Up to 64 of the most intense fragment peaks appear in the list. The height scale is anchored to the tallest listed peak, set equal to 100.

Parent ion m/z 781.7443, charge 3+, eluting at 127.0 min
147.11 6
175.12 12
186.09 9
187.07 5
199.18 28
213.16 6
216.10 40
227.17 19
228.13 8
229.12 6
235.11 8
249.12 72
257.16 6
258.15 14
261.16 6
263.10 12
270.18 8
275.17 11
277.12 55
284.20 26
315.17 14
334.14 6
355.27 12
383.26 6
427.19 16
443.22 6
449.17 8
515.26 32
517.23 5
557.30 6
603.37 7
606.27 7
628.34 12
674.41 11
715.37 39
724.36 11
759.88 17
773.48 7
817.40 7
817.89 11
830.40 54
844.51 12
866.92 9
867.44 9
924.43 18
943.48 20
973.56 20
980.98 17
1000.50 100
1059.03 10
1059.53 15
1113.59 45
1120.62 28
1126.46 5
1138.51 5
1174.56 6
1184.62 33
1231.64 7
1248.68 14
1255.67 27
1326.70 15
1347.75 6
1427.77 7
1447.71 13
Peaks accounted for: 147.11 [y1] | 199.18 [a2] | 227.17 [b2] | 257.16 [y2-H2O] | 258.15 [y2-NH3] | 270.18 [internal LGV] | 275.17 [y2] | 284.20 [b3] | 355.27 [a4] | 383.26 [b4] | 606.27 [y5] | 724.36 [y12++] | 759.88 [y13++] | 817.40 [y14++] | 817.89 [y14++ 13C] | 866.92 [y15++] | 924.43 [y16++] | 980.98 [y17++] | 1059.03 [y19++] | 1059.53 [y19++ 13C] | 1138.51 [y9] | 1447.71 [y12]
Top hit: LLGVLDVDAPVLNRFDSEDQK
Assignment confidence: 99%
Molecular formula: C103H167N27O35 | Matched intensity: 25% | Cleavages seen: 12 of 20 | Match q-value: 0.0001 | Protein: GAF domain-containing protein (Bd3517, Q6MHM4) | Protein positions: 125-145 | Organism: Bdellovibrio bacteriovorus | Neutral mass: 2342.211 Da
Apparently also in the isolation window: TNVQFEAVATLLEK [z=2] - 216.10 [b2] | 315.17 [b3] | 443.22 [b4] | 603.37 [y5] | 674.41 [y6] | 773.48 [y7] | 844.51 [y8] | 973.56 [y9] | 1120.62 [y10] | 1248.68 [y11] | 1347.75 [y12]

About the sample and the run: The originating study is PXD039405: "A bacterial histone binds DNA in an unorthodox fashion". Recorded for this sample: organism: Bdellovibrio bacteriovorus; material: cells; extract: whole cell extract; method: Q Exactive, HCD, 120 min gradient. The protease used was trypsin. Tandem mass spectra were obtained by HCD.